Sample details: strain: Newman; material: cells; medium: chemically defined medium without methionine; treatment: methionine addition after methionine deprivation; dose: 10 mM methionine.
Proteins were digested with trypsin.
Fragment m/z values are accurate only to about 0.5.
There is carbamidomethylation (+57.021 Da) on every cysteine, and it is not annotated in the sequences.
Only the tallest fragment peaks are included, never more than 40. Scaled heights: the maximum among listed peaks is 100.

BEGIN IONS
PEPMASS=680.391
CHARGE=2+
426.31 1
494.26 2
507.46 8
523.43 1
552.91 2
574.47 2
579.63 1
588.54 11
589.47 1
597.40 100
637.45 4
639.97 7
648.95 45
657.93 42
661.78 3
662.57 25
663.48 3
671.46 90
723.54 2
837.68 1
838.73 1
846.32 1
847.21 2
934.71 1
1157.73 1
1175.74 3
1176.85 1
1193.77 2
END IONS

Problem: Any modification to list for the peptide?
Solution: Yes, list a heavy SILAC label on R1, a heavy SILAC label on R5 and a heavy SILAC label on R11.

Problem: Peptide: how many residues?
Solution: Peptide length = 11 residues.

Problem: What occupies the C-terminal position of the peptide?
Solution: R (arginine).

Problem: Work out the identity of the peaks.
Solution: 426.31 y(4), 637.45 y(6), 1193.77 y(10), 597.40 y(10)²⁺, 723.54 b(5), 1175.74 b(10), 588.54 b(10)²⁺, 1157.73 b(10)-H2O, 671.46 prec-H2O²⁺, 1176.85 b(10) 13C

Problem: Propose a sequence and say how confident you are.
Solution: R[+10.0083]LNYR[+10.0083]PNAVAR[+10.0083] [almost certain]

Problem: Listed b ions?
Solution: b5 and b10.

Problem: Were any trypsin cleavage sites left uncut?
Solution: None.

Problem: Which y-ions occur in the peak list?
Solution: y4, y6 and y10.

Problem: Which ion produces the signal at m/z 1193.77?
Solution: For m/z 1193.77, the assignment is y(10): the last 10 residues (LNYRPNAVAR), charge 1+.